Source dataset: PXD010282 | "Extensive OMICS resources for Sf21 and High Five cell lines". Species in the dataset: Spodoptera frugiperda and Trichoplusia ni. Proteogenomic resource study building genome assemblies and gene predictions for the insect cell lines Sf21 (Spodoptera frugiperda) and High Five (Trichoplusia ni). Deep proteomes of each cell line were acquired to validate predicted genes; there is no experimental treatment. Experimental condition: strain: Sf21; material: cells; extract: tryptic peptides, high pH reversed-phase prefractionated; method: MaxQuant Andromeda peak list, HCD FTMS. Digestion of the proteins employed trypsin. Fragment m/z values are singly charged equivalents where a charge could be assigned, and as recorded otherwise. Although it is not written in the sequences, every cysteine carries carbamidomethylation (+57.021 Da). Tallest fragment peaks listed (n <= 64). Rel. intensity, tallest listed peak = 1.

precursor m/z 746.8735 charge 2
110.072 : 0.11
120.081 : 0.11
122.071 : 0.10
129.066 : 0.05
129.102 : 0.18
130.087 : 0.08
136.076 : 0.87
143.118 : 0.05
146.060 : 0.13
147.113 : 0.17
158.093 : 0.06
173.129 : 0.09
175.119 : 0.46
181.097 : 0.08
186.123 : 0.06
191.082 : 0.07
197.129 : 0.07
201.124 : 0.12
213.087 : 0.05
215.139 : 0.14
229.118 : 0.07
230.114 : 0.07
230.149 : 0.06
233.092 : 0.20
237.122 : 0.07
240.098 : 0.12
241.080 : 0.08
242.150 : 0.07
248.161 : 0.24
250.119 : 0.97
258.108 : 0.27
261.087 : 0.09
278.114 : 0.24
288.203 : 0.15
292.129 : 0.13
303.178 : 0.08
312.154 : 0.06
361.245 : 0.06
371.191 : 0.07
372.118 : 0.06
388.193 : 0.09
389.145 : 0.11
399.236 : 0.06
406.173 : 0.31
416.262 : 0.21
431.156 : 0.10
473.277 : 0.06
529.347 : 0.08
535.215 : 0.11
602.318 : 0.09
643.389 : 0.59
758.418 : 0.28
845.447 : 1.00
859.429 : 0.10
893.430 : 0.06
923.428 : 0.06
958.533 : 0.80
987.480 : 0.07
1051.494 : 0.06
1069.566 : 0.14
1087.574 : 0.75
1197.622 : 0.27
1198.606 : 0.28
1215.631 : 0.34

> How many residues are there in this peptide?
Number of residues: 12.

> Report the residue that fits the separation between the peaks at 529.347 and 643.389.
The residue mass of asparagine (N) is 114.043, which matches the gap of 114.042.

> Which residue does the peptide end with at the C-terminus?
It is arginine (R).

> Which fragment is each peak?
175.119 -> y1 +R, 288.203 -> y2 +L, 416.262 -> y3 +Q, 529.347 -> y4 +I, 643.389 -> y5 +N, 758.418 -> y6 +D, 845.447 -> y7 +S, 958.533 -> y8 +L, 1087.574 -> y9 +E, 1215.631 -> y10 +Q, 278.114 -> b2 +NY, 406.173 -> b3 +Q, 535.215 -> b4 +E, 158.093 -> y1-NH3, 399.236 -> y3-NH3, 1069.566 -> y9-H2O, 1197.622 -> y10-H2O, 1198.606 -> y10-NH3, 261.087 -> b2-NH3, 389.145 -> b3-NH3, 250.119 -> a2, 173.129 -> int(LS-CO), 201.124 -> int(LS), 230.114 -> int(QE-CO), 240.098 -> int(QE-H2O), 242.150 -> int(IQ), 258.108 -> int(QE), 292.129 -> int(YQ), 371.191 -> int(QEL), 136.076 -> imm Y

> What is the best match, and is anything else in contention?
  NYQELSDNIQLR | 0.99

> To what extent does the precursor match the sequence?
Against the calculated m/z of 746.8732, the error is +0.5 ppm.

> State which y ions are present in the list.
y1, y2, y3, y4, y5, y6, y7, y8, y9 and y10.